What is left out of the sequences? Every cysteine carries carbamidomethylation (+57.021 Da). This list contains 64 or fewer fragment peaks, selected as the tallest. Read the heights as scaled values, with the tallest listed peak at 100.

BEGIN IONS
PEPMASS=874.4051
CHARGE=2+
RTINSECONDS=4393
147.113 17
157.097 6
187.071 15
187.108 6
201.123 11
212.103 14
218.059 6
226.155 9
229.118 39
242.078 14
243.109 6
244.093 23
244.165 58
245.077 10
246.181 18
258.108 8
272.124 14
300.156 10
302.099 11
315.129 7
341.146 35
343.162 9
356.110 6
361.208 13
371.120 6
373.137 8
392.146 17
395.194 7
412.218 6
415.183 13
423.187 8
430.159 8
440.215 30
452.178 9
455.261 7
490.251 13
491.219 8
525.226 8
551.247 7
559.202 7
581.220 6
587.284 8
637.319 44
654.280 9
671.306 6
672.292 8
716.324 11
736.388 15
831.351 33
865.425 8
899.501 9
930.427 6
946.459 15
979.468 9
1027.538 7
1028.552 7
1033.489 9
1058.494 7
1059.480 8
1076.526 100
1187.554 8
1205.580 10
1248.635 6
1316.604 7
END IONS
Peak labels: 147.113 is y1; 246.181 is y2; 361.208 is y3; 490.251 is y4; 637.319 is y5; 736.388 is y6; 865.425 is y7; 979.468 is y8; 1076.526 is y9; 1205.580 is y10; 229.118 is b2; 300.156 is b3; 415.183 is b4; 1187.554 is y10-18; 1316.604 is y11-17; 716.324 is y12-17(2+); 525.226 is b5-18; 201.123 is a2; 187.071 is int(DA); 212.103 is int(PN); 244.093 is int(DQ); 245.077 is int(ED); 258.108 is int(QE); 302.099 is int(DAD); 315.129 is int(ADQ); 341.146 is int(EPN); 343.162 is int(NEV); 373.137 is int(DQE); 392.146 is int(FED); 430.159 is int(DADQ); 440.215 is int(PNEV); 587.284 is int(PNEVF)
Best candidate: IDADQEPNEVFEDVK (99%)
Formula: C75H114N18O30; Error: +0.5 ppm; Intensity explained: 63%; Backbone bonds with an ion: 13 of 14; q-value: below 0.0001; Measured neutral mass: 1746.796 Da; Order taken from the database: I1-D2

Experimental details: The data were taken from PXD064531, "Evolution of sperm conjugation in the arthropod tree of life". The study traces how sperm conjugation evolved across arthropods and uses comparative proteomics of spermatostyles (sperm conjugate structures) from true bugs to test for molecular convergence with beetles. Spermatostyles pooled from several males were prepared in two replicate samples per species, each split into four gel slices. The sample: organism: Cuerna striata; material: spermatostyles (pooled from several males); extract: SDS-PAGE gel slice, in-gel tryptic digest; fraction: gel slice 4. The proteins had been digested by trypsin. Source instrument: Orbitrap Fusion Lumos.